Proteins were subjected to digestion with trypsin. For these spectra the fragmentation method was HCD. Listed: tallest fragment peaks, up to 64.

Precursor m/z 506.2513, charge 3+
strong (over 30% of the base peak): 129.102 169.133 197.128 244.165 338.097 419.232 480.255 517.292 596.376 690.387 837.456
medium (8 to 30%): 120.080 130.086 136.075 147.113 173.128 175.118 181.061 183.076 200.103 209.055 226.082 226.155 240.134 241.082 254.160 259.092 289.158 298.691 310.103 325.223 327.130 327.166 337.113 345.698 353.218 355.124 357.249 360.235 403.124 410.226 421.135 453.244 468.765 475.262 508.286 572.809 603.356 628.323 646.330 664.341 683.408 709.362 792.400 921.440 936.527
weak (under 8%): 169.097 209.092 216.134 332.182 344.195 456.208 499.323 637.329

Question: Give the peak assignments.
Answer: y1 (147.113), y3 (360.235), y4 (475.262), y5 (603.356), y6 (690.387), y6^2+ (345.698), y7 (837.456), y7^2+ (419.232), y8 (936.527), y8^2+ (468.765), y9^2+ (517.292), y11^2+ (646.330), b2 (226.082), b3 (355.124), y1-H2O (129.102), y1-NH3 (130.086), y7-H2O^2+ (410.226), y9-H2O^2+ (508.286), y10-H2O^2+ (572.809), y11-H2O^2+ (637.329), b2-NH3 (209.055), b3-H2O (337.113), b3-NH3 (338.097), a3 (327.130), int PV-CO (169.133), int PV (197.128), int SK (216.134), int EE-H2O (241.082), int EE (259.092), int PVF (344.195), Imm-F (120.080)

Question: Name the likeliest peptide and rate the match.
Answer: [-17.0265]-QNEEPVFSKDGRK
Certainty: 0.99

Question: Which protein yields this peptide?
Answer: A-type potassium channel modulatory protein DPP6 (DPP6, P42658), residues 433 to 445.

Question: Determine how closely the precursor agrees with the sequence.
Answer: A theoretical m/z of 506.2512 puts the error at +0.2 ppm.

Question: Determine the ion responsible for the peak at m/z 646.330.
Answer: The peak at m/z 646.330 belongs to y11^2+, i.e. the last 11 residues (EEPVFSKDGRK), charge 2+.

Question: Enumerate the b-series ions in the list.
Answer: b2 and b3.